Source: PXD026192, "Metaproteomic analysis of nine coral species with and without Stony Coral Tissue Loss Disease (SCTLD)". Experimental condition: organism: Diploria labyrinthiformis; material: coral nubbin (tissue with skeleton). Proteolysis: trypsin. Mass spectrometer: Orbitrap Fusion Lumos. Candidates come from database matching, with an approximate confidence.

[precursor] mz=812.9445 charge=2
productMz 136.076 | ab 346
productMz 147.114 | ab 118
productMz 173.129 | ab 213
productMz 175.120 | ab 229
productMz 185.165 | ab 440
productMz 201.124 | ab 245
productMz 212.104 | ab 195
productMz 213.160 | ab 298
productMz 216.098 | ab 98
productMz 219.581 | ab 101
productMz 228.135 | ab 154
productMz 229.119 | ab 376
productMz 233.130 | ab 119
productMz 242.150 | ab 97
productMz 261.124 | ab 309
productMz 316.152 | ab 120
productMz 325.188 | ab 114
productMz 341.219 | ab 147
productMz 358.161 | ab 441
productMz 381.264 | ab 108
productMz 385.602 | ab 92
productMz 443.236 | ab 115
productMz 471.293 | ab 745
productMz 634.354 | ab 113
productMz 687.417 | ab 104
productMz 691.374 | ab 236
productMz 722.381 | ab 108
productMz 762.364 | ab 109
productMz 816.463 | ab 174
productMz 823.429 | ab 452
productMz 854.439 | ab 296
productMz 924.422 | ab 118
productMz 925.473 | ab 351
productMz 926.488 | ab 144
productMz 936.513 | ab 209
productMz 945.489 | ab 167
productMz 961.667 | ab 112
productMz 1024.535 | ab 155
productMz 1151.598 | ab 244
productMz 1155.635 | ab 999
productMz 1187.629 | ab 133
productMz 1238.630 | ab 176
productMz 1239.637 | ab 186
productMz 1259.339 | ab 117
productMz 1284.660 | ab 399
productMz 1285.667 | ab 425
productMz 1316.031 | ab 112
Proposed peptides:
1. IVQPYVAYGYPNLK, 0.99
Molecular formula: C79H117N17O20
Precursor error: +5.1 ppm
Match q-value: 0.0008
Neutral mass: 1623.874 Da
Residues whose order the peaks leave open: I1-V2, P11-L13
Explained peaks:
* 471.293 = y4+
* 185.165 = a2+
* 1285.667 = y11+ isotope
* 1284.660 = y11+
* 925.473 = y8+
* 136.076 = immonium Y
* 213.160 = b2+
* 854.439 = y7+
* 691.374 = y6+
* 1024.535 = y9+
* 341.219 = b3+
* 1187.629 = y10+
* 147.114 = y1+
* 325.188 = internal VQP
* 634.354 = y5+